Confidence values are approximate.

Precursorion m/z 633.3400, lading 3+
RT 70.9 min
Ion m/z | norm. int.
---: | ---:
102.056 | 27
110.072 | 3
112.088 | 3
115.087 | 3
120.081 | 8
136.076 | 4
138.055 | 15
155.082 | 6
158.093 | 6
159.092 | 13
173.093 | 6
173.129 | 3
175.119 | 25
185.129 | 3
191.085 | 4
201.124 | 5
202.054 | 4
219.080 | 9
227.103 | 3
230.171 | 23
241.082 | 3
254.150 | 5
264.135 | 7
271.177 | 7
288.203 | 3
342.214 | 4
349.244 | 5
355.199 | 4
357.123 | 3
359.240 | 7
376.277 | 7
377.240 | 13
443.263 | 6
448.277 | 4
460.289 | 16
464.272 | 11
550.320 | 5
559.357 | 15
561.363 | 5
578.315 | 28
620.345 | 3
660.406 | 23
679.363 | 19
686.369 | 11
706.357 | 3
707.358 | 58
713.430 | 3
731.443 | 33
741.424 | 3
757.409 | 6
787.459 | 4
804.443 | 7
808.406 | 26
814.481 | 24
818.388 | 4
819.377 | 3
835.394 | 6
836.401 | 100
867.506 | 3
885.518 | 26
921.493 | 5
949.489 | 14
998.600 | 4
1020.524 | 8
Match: [TMT6plex]-FSNEEIAM[Oxidation]ATVTALR
How sure: high
Modifications: a TMT 6/10/11-plex tag on the N-terminus and oxidation on M8; Precursor error: +8.6 ppm; Cleavages seen: 14 of 14; Residues whose order the peaks leave open: none
Peak identities: 102.056 -> imm(E), 112.088 -> imm(R-NH3), 120.081 -> imm(F), 155.082 -> internal AT-H2O, 158.093 -> y(1)-NH3, 173.093 -> internal AT, 173.129 -> internal TV-CO, 175.119 -> y(1), 185.129 -> internal IA, 191.085 -> internal AM[Oxidation]-CO, 201.124 -> internal TV, 219.080 -> internal AM[Oxidation], 230.171 -> tag ion, 271.177 -> y(2)-NH3, 288.203 -> y(2), 342.214 -> y(3)-NH3, 349.244 -> a(1), 359.240 -> y(3), 377.240 -> b(1), 443.263 -> y(4)-NH3, 460.289 -> y(4), 464.272 -> b(2), 550.320 -> a(3), 559.357 -> y(5), 578.315 -> b(3), 660.406 -> y(6), 679.363 -> a(4), 707.358 -> b(4), 713.430 -> y(7)-H2O, 731.443 -> y(7), 808.406 -> a(5), 814.481 -> y(8)-CH4SO, 818.388 -> b(5)-H2O, 819.377 -> b(5)-NH3, 836.401 -> b(5), 885.518 -> y(9)-CH4SO, 921.493 -> a(6), 949.489 -> b(6), 998.600 -> y(10)-CH4SO, 1020.524 -> b(7)

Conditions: Species sampled: Mus musculus. Sample details: material: skeletal muscle. The proteins had been digested by trypsin. What were the spectra measured on? Q Exactive HF.